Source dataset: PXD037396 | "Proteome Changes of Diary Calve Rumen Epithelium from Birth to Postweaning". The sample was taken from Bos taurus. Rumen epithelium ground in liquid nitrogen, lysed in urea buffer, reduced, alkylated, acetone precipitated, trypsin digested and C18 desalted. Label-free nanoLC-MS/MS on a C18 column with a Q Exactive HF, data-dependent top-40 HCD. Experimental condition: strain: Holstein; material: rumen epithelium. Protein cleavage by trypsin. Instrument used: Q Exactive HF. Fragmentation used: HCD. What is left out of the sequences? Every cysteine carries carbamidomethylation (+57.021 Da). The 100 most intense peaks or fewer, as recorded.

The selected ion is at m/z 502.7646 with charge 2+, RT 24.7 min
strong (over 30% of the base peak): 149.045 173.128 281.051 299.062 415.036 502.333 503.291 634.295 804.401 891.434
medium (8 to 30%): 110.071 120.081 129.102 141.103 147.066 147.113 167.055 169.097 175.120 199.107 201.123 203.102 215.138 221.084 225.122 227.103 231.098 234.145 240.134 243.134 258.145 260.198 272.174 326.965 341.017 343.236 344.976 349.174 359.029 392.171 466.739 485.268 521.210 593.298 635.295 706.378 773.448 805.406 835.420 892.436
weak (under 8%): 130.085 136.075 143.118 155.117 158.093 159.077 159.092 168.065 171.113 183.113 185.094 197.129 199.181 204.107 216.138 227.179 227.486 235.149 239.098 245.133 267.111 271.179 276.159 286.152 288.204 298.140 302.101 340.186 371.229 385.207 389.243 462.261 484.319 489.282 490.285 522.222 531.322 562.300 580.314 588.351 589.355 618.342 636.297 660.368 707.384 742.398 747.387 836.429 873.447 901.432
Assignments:
y1 +R 175.120
y3 +CG 392.171
y4 +E 521.210
y5 +L 634.295
y6 +I 747.387
y7 +G 804.401
y8 +S 891.434
b2 +LS 201.123
b3 +G 258.145
b4 +I 371.229
b5 +L 484.319
y1-NH3 158.093
b2-H2O 183.113
b3-H2O 240.134
a2 173.128
a4 343.236
y5 isotope 635.295
y5 2nd isotope 636.297
y7 isotope 805.406
y8 isotope 892.436
Putative peptide: LSGILECGR
Estimated confidence: 90%
PTMs: only the fixed ones | Elemental formula: C41H73N13O14S | Error: +2.6 ppm | Explained intensity: 26% | Precursor neutral mass: 1003.515 Da | Order taken from the database: C7-G8